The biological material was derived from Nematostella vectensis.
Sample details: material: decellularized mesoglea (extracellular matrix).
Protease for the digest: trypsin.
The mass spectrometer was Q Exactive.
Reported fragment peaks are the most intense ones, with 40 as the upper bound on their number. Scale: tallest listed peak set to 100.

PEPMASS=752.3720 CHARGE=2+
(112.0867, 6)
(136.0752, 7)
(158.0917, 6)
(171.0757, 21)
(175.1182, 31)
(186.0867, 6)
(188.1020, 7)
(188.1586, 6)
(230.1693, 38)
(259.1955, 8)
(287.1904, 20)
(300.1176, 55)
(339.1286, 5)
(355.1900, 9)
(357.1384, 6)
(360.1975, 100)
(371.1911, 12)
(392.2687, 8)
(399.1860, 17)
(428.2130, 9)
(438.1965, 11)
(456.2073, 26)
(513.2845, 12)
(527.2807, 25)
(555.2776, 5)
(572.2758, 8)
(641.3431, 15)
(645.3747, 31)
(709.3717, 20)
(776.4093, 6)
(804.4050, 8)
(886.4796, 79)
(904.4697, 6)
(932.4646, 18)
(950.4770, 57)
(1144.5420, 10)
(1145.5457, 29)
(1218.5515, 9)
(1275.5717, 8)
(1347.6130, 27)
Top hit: [TMT6plex]-GPEQYQPDGQR
Assignment confidence: 99%
PTMs: a TMT 6/10/11-plex tag on the N-terminus
Mass error: -1.5 ppm
Matched intensity: 38%
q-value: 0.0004
Annotation:
112.0867 → imm(R-NH3)
136.0752 → imm(Y)
158.0917 → y1-NH3
175.1182 → y1
230.1693 → tag ion
259.1955 → a1
287.1904 → b1
360.1975 → y3
513.2845 → b3
572.2758 → y5
641.3431 → b4
776.4093 → a5
804.4050 → b5
904.4697 → a6
932.4646 → b6
1144.5420 → b8